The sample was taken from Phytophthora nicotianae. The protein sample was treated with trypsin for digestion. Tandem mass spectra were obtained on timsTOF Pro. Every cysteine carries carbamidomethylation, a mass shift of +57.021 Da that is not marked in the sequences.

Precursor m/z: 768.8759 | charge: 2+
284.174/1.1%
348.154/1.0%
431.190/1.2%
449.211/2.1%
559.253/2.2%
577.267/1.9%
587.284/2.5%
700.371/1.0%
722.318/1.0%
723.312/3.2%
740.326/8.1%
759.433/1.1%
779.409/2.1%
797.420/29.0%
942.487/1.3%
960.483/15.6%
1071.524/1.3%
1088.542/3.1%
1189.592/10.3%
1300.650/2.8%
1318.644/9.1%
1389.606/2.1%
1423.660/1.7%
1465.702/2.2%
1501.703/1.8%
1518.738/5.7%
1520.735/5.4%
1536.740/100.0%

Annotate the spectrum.
m/z 284.174: y2 +HK
m/z 587.284: y5 +STD
m/z 700.371: y6 +L
m/z 797.420: y7 +P
m/z 960.483: y8 +Y
m/z 1088.542: y9 +Q
m/z 1189.592: y10 +T
m/z 1318.644: y11 +E
m/z 1465.702: y12 +F
m/z 348.154: b3 +AFE
m/z 449.211: b4 +T
m/z 577.267: b5 +Q
m/z 740.326: b6 +Y
m/z 779.409: y7-H2O
m/z 942.487: y8-H2O
m/z 1071.524: y9-NH3
m/z 1300.650: y11-H2O
m/z 431.190: b4-H2O
m/z 559.253: b5-H2O
m/z 722.318: b6-H2O
m/z 723.312: b6-NH3
m/z 1536.740: parent

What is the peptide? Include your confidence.
AFETQYPLSTDHK, probability 99%

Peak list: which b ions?
b3, b4, b5 and b6.